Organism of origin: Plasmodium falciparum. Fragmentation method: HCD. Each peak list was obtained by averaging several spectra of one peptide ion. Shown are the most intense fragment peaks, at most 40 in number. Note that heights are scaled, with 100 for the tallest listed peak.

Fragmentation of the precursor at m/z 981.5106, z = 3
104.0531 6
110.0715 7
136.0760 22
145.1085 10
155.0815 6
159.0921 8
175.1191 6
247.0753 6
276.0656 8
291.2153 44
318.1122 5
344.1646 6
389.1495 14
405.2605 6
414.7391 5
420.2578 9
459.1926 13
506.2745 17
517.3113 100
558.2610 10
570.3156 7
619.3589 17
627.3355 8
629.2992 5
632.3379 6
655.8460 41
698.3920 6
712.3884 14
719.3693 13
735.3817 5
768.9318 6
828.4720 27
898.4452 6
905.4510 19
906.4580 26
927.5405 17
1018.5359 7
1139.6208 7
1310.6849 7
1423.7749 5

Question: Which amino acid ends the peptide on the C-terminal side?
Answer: K (lysine).

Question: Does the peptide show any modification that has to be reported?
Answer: Yes. To report: an iTRAQ 4-plex tag on the N-terminus, carbamidomethylation on C14 and an iTRAQ 4-plex tag on K23.

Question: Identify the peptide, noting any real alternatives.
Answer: [+144.1021]-ITRPTDVPDNGLLC[+57.0215]DLLWSDPEK[+144.1021]
Estimated probability: 0.99

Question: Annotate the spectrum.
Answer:
291.2153  y1
420.2578  y2
517.3113  y3
632.3379  y4
719.3693  y5
905.4510  y6
1018.5359  y7
828.4720  b6
414.7391  b6++
927.5405  b7
1139.6208  b9
570.3156  b9++
627.3355  b10++
1310.6849  b11
655.8460  b11++
1423.7749  b12
712.3884  b12++
768.9318  b13++
906.4580  b15++
276.0656  internal-C[+57.0215]D
389.1495  internal-LC[+57.0215]D
159.0921  W immonium
145.1085  cleaved tag

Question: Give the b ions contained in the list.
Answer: b6, b7, b9, b10, b11, b12, b13 and b15.

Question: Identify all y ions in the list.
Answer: y1, y2, y3, y4, y5, y6 and y7.